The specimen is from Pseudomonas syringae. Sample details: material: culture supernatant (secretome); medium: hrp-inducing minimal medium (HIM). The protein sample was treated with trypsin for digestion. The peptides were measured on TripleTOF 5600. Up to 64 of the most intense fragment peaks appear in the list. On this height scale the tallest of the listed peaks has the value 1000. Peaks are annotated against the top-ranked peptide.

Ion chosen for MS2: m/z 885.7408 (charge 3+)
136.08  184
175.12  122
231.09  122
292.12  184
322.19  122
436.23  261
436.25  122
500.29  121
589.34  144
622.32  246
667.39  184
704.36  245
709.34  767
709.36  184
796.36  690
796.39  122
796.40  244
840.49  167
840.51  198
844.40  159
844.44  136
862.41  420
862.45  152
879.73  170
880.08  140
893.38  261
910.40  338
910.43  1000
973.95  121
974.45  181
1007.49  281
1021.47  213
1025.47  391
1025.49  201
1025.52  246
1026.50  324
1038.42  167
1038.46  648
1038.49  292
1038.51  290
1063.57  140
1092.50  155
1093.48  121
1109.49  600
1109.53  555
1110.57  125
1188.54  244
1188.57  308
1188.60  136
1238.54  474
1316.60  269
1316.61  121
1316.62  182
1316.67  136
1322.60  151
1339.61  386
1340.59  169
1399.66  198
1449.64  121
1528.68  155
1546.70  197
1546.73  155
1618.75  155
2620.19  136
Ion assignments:
175.12,y1 +R
322.19,y2 +F
436.23,y3 +N
622.32,y4 +W
709.34,y5 +S
796.39,y6 +S
910.43,y7 +N
1038.49,y8 +Q
1109.53,y9 +A
1238.54,y10 +E
1339.61,y11 +T
589.34,b5
704.36,b6 +D
862.45,b8 +GT
1025.49,b9 +Y
1188.57,b10 +Y
1316.61,b11 +Q
1546.70,b13 +TE
973.95,b17^2
893.38,y7-17
1021.47,y8-17
1092.50,y9-17
1322.60,y11-17
1449.64,y12-18
500.29,b4-18
844.44,b8-18
1007.49,b9-18
1399.66,b12-18
1528.68,b13-18
879.73,p-18^3
880.08,p-17^3
136.08,imm(Y)
974.45,b17^2 isotope
First choice: KLFEADGTYYQTEAQNSSWNFR
Confidence: confident, 99%
Modified residues: none; Molecular formula: C119H167N31O39; Calculated mass: 2654.2037 Da; Bonds covered: 16 of 21